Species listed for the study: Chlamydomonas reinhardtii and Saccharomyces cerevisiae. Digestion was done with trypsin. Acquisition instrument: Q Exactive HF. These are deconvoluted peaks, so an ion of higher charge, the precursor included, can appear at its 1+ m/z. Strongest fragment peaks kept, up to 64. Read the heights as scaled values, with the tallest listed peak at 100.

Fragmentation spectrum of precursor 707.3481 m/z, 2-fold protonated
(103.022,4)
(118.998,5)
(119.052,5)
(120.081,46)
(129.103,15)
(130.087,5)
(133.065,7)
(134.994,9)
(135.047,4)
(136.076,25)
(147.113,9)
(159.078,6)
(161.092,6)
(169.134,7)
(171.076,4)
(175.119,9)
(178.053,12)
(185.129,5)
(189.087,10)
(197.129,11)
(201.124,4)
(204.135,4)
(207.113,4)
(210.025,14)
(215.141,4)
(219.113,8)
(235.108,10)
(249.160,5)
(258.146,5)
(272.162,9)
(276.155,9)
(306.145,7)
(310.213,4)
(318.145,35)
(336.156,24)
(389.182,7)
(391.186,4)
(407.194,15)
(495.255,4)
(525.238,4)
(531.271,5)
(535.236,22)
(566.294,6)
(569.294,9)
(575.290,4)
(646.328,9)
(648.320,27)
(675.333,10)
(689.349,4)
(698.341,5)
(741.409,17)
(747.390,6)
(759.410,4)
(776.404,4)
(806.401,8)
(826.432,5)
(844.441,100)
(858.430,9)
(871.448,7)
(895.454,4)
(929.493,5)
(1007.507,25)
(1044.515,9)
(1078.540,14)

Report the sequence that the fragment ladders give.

From precursor m/z 707.3481 and charge 2+, the neutral mass comes to 1412.682 Da.

In the y series, reading runs from the C-terminus and begins at water plus a proton (19.018):
y1 147.113: +128.095 = K
y2 276.155: +129.042 = E
y3 391.186: +115.031 = D
y5 535.236: +144.050 = tentatively G + S, order unknown
y6 648.320: +113.084 = L/I
y7 747.390: +99.070 = V
y8 844.441: +97.051 = P
y9 1007.507: +163.066 = Y
y10 1078.540: +71.033 = A
Delta mass, final y ion to intact peptide (MH+): 335.15 = residues left unassigned

b series (read from the N-terminus; start 1.007, a proton):
b2 189.087: +188.080 = tentatively G + M, or S + T, order unknown
b3 336.156: +147.069 = F
b4 407.194: +71.038 = A

Sequence with mass gaps: [gap 188.080]FAYPVL[gap 144.050]DEK. L = Leu or Ile.

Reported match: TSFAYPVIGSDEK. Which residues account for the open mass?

188.080 Da is TS, whose residues add up to 188.080.
144.050 Da is GS, whose residues add up to 144.053.
The peptide's calculated mass is 1412.682 Da.

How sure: 99%
Interpreted peaks:
844.441 y8
120.081 imm. F
318.145 b3-H2O
648.320 y6
1007.507 y9
136.076 imm. Y
336.156 b3
535.236 y5
407.194 b4
129.103 y1-H2O
1078.540 y10
197.129 int PV
235.108 int SF
189.087 b2
276.155 y2
147.113 y1
569.294 int PVIGSD
219.113 int FA
169.134 int PV-CO
389.182 b4-H2O
306.145 int SFA
161.092 a2
747.390 y7
826.432 y8-H2O
258.146 y2-H2O
698.341 prec-H2O++
130.087 y1-NH3
495.255 y9-H2O++
171.076 b2-H2O
207.113 int SF-CO
310.213 int PVI
391.186 y3